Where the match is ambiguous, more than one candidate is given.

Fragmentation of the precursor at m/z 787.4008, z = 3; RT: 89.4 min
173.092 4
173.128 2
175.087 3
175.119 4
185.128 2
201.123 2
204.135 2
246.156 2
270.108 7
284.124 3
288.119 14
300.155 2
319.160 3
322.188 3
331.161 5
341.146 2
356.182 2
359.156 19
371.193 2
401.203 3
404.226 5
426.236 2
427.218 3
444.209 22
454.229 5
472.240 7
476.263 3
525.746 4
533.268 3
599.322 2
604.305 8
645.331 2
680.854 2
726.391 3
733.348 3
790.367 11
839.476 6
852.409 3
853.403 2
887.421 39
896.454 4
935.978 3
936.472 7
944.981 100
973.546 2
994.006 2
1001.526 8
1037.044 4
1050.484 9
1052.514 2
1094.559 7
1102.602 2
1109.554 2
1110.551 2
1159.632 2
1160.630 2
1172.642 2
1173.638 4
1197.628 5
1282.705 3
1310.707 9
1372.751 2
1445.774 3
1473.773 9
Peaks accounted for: 175.119 y_1+ | 246.156 y_2+ | 404.226 y_4+ | 533.268 y_5+ | 604.305 y_6+ | 733.348 y_7+ | 790.367 y_8+ | 887.421 y_9+ | 1050.484 y_10+ | 525.746 y_10++ | 896.454 y_16++ | 944.981 y_17++ | 1001.526 y_18++ | 1037.044 y_19++ | 1094.559 y_20++ | 173.092 b_2+ | 288.119 b_3+ | 359.156 b_4+ | 472.240 b_5+ | 1197.628 b_11+ | 599.322 b_11++ | 1310.707 b_12+ | 1473.773 b_13+ | 935.978 y_17-H2O++ | 936.472 y_17-NH3++ | 270.108 b_3-H2O+ | 341.146 b_4-H2O+ | 454.229 b_5-H2O+ | 331.161 a_4+ | 1445.774 a_13+ | 185.128 AL internal | 284.124 PGE internal | 300.155 DAL internal | 401.203 TDAL internal | 726.391 PPLRDF internal
What it could be:
1. ATDALPPLRDFIYPGEAEASAR [firm, 99%]
Modified residues: none; Elemental formula: C105H162N28O34; Error: -0.1 ppm; Cleavages seen: 15 of 21; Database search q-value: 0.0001

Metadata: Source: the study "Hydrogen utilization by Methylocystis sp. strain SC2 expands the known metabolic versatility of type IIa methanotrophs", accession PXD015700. Species: Methylocystis hydrogenophila. Sample details: strain: SC2; material: cells. Proteolysis was carried out with trypsin. Measured on Q Exactive.